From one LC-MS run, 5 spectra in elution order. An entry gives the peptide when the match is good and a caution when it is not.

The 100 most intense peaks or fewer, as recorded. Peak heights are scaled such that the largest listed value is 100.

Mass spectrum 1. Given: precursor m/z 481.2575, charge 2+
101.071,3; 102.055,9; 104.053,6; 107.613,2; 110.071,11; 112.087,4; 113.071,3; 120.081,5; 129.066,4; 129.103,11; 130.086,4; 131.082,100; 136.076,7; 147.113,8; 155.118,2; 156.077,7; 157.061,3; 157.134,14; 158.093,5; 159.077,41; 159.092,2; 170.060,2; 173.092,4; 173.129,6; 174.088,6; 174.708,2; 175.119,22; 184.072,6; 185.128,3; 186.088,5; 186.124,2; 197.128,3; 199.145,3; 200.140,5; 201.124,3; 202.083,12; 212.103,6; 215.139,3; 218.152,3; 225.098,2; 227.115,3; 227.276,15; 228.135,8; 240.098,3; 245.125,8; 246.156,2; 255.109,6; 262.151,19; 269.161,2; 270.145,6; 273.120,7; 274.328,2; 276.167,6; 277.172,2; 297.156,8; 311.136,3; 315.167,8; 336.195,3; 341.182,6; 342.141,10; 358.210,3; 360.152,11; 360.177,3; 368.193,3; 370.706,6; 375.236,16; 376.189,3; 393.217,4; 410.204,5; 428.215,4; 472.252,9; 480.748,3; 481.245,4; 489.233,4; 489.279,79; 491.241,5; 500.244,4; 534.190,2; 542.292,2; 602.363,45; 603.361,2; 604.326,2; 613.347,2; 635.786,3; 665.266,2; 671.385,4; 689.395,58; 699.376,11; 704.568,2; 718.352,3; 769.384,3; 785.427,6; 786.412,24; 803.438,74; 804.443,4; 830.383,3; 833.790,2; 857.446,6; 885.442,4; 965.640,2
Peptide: SANSINISR, 0.99
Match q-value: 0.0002 | Residues whose order the peaks leave open: S1-A2
Annotation: immonium R-NH3 at 112.087 | a2 at 131.082 | y1-NH3 at 158.093 | b2 at 159.077 | int SI-CO at 173.129 | int NS-CO at 174.088 | y1 at 175.119 | int NS-H2O at 184.072 | int AN at 186.088 | int IN-CO at 200.140 | int SI at 201.124 | int NS at 202.083 | int IN at 228.135 | a3 at 245.125 | b3-H2O at 255.109 | y2 at 262.151 | b3 at 273.120 | int NSI-H2O at 297.156 | int NSI at 315.167 | y6-H2O^2 at 336.195 | b4-H2O at 342.141 | y3-NH3 at 358.210 | b4 at 360.152 | y3 at 375.236 | y7-H2O^2 at 393.217 | prec-H2O^2 at 472.252 | y4 at 489.279 | y5 at 602.363 | y6-H2O at 671.385 | y6 at 689.395 | b8-H2O at 769.384 | y7-H2O at 785.427 | y7-NH3 at 786.412 | y7 at 803.438 | y7+i at 804.443 | y8-NH3 at 857.446

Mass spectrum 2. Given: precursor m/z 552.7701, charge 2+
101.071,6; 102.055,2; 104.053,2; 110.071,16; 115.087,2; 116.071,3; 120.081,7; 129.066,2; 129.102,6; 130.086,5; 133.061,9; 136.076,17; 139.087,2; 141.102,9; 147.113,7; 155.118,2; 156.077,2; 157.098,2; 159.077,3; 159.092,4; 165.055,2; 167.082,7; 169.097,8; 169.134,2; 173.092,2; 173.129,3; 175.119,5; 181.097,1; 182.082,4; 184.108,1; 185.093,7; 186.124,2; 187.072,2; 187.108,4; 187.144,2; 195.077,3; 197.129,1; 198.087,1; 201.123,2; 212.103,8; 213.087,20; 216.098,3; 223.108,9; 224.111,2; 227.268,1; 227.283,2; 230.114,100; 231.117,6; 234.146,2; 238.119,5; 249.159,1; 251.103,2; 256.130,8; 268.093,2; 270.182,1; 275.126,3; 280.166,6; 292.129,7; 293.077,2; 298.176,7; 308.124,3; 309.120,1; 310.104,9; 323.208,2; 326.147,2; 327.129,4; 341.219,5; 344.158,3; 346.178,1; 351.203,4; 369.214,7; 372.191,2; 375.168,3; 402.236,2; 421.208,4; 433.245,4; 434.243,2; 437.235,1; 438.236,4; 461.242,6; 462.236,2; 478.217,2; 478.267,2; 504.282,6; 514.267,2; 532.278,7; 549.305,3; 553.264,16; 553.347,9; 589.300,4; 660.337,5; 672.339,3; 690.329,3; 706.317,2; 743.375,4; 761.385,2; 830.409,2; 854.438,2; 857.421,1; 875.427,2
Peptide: APSLYQTNPN, 0.99
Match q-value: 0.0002 | Residues whose order the peaks leave open: A1-P2
Annotation: immonium Q at 101.071 | y1 at 133.061 | immonium Y at 136.076 | a2 at 141.102 | int PS-CO at 157.098 | int PS-H2O at 167.082 | b2 at 169.097 | int SL-CO at 173.129 | int PS at 185.093 | int TN-H2O at 198.087 | int SL at 201.123 | y2-H2O at 212.103 | y2-NH3 at 213.087 | int TN at 216.098 | y2 at 230.114 | y2+i at 231.117 | b3-H2O at 238.119 | b3 at 256.130 | int PSL-H2O at 280.166 | int YQ at 292.129 | int PSL at 298.176 | y3-H2O at 326.147 | y3-NH3 at 327.129 | a4 at 341.219 | y3 at 344.158 | b4-H2O at 351.203 | b4 at 369.214 | int PSLY at 461.242 | a5 at 504.282 | b5-H2O at 514.267 | b5 at 532.278 | int PSLYQ at 589.300 | b6 at 660.337 | b7-H2O at 743.375 | b7 at 761.385 | b8-H2O at 857.421 | b8 at 875.427

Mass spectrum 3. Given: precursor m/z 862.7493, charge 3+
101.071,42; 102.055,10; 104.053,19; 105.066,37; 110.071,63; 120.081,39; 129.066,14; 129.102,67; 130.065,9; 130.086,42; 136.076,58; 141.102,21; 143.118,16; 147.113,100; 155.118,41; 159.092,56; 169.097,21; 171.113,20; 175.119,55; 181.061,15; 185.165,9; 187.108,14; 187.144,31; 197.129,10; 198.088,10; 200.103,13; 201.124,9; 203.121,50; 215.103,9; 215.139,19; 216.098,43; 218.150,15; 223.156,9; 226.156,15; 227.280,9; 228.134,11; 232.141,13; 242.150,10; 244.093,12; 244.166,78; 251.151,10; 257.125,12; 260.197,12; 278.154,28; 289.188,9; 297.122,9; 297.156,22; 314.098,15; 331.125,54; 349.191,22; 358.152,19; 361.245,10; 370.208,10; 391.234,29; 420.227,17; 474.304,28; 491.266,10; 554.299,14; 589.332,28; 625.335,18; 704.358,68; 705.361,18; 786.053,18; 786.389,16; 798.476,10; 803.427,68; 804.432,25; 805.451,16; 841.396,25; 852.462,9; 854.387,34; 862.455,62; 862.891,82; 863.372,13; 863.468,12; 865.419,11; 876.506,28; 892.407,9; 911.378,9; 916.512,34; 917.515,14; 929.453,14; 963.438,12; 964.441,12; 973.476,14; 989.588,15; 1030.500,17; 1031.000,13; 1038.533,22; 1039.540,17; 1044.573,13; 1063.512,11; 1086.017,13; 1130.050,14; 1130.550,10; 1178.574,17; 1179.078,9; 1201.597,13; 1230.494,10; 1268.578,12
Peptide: VMPAQNAQQDDFDHLATLTETIK, 0.90
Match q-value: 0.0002 | Residues whose order the peaks leave open: V1-M2, A4-Q5, A7-H14, A16-E20
Annotation: immonium Q at 101.071 | immonium E at 102.055 | immonium M at 104.053 | immonium H at 110.071 | immonium F at 120.081 | y1-H2O at 129.102 | y1-NH3 at 130.086 | y1 at 147.113 | a2 at 203.121 | y2 at 260.197 | int PAQ at 297.156 | y3 at 361.245 | y21^3 at 786.053 | y21^3+i at 786.389 | y15-NH3^2 at 865.419 | y8 at 876.506 | y16-NH3^2 at 929.453 | y17^2 at 973.476 | y9 at 989.588 | y18^2 at 1030.500 | y18^2+i at 1031.000 | y19-NH3^2 at 1086.017 | y20^2 at 1130.050 | y20^2+i at 1130.550 | y21^2 at 1178.574 | y21^2+i at 1179.078

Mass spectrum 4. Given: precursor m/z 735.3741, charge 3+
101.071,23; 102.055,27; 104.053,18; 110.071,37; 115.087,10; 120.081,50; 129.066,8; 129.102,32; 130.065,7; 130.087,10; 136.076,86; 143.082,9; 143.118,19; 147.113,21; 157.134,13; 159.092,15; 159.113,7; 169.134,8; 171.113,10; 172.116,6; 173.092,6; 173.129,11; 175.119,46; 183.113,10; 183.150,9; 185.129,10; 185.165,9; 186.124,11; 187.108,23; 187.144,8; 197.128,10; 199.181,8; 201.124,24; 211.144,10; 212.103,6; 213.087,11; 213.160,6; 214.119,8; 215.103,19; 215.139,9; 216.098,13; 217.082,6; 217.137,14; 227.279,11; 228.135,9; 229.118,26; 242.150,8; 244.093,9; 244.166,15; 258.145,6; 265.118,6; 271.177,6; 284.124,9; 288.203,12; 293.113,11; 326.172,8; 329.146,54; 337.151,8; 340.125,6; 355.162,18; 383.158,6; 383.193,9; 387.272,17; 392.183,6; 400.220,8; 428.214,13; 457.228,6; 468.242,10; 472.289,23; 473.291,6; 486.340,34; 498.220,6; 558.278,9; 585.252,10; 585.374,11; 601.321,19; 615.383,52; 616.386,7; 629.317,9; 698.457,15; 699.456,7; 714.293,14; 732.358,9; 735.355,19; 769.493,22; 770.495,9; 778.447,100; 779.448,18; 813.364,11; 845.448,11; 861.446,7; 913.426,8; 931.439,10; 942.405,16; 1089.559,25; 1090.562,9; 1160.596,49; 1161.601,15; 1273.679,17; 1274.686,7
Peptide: LDLDTASSQLAD[Dehydrated]DVYEVVLR, 0.45; LDLDTASSQLADD[Dehydrated]VYEVVLR, 0.45
Annotation (first sequence): immonium Q at 101.071 | immonium E at 102.055 | immonium Y at 136.076 | y1 at 175.119 | a2 at 201.124 | b2 at 229.118 | y2-NH3 at 271.177 | y2 at 288.203 | int AD[Dehydrated]DV at 383.158 | y3 at 387.272 | int VYE at 392.183 | int SQLA at 400.220 | b4 at 457.228 | y4 at 486.340 | b5 at 558.278 | a6 at 601.321 | y5 at 615.383 | y5+i at 616.386 | b6 at 629.317 | y6 at 778.447 | y6+i at 779.448 | b9-H2O at 913.426 | b9 at 931.439 | y9 at 1089.559 | y9+i at 1090.562 | y10 at 1160.596 | y10+i at 1161.601 | y11 at 1273.679 | y11+i at 1274.686

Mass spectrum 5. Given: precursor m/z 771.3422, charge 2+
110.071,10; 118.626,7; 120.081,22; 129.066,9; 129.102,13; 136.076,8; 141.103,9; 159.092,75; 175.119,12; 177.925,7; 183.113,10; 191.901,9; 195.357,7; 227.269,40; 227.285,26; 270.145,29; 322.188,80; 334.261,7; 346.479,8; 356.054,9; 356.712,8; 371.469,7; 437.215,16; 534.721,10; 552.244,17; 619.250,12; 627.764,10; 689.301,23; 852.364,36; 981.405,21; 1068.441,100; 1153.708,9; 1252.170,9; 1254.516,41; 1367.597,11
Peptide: SSLWSEYHDDFR, 0.90
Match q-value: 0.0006 | Residues whose order the peaks leave open: none
Annotation: immonium H at 110.071 | immonium F at 120.081 | immonium Y at 136.076 | immonium W at 159.092 | y1 at 175.119 | b3-H2O at 270.145 | y2 at 322.188 | y3 at 437.215 | y8^2 at 534.721 | y4 at 552.244 | y9-NH3^2 at 619.250 | y9^2 at 627.764 | y5 at 689.301 | y6 at 852.364 | y7 at 981.405 | y8 at 1068.441 | y9 at 1254.516 | y10 at 1367.597

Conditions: Proteins were cut into peptides with trypsin. Frag. method: HCD.